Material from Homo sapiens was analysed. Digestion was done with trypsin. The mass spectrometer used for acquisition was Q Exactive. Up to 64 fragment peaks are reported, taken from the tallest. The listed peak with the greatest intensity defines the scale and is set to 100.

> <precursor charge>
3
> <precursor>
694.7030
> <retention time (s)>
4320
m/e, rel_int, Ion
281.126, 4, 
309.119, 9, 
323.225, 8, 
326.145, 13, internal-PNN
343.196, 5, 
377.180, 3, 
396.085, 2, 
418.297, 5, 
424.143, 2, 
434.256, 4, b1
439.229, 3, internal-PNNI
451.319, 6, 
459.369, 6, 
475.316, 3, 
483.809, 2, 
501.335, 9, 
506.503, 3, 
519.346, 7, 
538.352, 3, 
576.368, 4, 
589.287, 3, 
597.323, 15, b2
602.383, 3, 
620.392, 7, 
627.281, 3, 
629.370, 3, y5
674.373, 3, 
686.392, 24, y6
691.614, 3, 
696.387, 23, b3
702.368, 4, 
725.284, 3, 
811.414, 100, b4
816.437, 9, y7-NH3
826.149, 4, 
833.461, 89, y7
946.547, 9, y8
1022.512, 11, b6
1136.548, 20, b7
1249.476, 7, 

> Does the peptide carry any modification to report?
The answer is yes: a TMTpro tag on the N-terminus.

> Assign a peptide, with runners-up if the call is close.
[TMTpro]-EYVDPNNIFGNRNLL [almost certain, 99%]

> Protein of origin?
Alkyldihydroxyacetonephosphate synthase, peroxisomal (AGPS, O00116), residues 644 to 658.

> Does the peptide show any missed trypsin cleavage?
1 missed, following R12.